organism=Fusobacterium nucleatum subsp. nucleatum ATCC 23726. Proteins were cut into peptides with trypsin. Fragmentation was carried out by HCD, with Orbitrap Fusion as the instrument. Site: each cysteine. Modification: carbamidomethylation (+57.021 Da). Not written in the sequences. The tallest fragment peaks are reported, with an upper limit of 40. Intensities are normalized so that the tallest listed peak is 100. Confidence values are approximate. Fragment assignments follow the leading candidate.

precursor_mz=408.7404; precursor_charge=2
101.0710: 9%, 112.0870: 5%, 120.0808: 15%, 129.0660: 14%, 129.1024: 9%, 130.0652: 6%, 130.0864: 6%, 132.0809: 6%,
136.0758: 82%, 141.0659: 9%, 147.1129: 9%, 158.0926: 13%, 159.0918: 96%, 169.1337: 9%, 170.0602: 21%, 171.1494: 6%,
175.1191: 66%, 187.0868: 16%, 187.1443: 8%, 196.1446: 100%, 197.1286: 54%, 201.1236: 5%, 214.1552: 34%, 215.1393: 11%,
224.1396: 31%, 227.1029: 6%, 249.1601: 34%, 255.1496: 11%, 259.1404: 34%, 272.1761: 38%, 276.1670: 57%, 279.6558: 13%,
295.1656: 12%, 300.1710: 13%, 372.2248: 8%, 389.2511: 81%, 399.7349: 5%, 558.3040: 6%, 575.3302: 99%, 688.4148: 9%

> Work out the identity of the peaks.
y1 = 175.1191 | y5 = 575.3302 | y6 = 688.4148 | y1-17 = 158.0926 | y5-17 = 558.3040 | y5-17^2+ = 279.6558 | b2-18 = 224.1396 | a1 = 101.0710 | a2 = 214.1552 | precursor-18^2+ = 399.7349 | immonium R-17 = 112.0870

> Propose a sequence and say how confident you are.
QIVMLGR
Estimated confidence: 0.95
Not ruled out: nothing close

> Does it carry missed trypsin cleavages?
No missed sites.